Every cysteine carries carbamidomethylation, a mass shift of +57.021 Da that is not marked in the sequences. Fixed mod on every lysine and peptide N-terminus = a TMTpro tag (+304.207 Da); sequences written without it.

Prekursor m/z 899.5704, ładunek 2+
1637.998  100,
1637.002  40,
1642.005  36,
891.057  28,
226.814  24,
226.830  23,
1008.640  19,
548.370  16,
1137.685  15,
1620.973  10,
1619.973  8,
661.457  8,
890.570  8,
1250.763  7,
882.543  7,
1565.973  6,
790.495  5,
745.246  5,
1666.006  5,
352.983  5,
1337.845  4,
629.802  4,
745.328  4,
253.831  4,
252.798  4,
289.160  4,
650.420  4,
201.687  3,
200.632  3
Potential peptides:
#1 RKDELPK (near certain)
Modified residues: only the fixed ones
Formula: C62[13C]21H143N15[15N]6O21
Calculated mass: 1797.1294 Da
Mass error: -1.8 ppm
Matched intensity: 26%
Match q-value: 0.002
Measured neutral mass: 1797.126 Da
Residues the ladder does not order: R1-D3, P6-K7
Peak identities: y2 = 548.370, y3 = 661.457, y4 = 790.495, b3 = 1008.640, b4 = 1137.685, b5 = 1250.763, p-H2O++ = 890.570, p-NH3++ = 891.057

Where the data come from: Protease: trypsin. The measurements were made on Orbitrap Fusion Lumos.